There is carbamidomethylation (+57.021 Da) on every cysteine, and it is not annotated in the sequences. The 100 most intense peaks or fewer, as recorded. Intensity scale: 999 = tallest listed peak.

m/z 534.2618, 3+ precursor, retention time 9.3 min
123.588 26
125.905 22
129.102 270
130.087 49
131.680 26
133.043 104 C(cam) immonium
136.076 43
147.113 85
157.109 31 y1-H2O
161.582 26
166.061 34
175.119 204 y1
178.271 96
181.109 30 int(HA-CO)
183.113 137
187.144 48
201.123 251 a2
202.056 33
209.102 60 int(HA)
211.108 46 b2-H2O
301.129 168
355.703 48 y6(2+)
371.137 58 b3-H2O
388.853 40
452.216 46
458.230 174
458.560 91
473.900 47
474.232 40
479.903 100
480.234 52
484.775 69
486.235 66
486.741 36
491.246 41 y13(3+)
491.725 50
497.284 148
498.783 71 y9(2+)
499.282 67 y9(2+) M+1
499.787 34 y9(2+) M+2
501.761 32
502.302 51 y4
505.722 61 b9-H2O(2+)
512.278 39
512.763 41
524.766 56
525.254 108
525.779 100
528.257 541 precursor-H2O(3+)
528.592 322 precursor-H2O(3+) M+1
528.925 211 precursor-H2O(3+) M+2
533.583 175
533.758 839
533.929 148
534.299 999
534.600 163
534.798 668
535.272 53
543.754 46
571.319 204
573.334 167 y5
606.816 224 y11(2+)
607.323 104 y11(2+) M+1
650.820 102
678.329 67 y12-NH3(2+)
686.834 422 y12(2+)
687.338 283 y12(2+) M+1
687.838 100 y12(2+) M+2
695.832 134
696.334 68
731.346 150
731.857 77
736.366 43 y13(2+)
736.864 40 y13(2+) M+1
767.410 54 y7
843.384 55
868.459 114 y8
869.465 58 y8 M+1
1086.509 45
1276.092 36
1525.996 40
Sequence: EVCSEKTGHAEVVR
Probability correct: 0.99
Theoretical neutral mass: 1599.7675 Da | Explained intensity: 38% | Bond coverage: 10 of 13 | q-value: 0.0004 | Source protein: Mitochondrial peptide methionine sulfoxide reductase (Msra, Q9D6Y7) | Location: 105-118 | Taxon: Mus musculus | Observed mass: 1599.764 Da | Order not fixed by the main ion series: S4-E5, E11-V13

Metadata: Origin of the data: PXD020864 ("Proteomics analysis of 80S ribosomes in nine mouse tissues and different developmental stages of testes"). The biological source of the sample is Mus musculus. Recorded for this sample: material: kidney; time: adult; extract: 80S ribosome (monosome) proteins. Digested with trypsin. Run on Orbitrap Fusion Lumos, fragmented with HCD.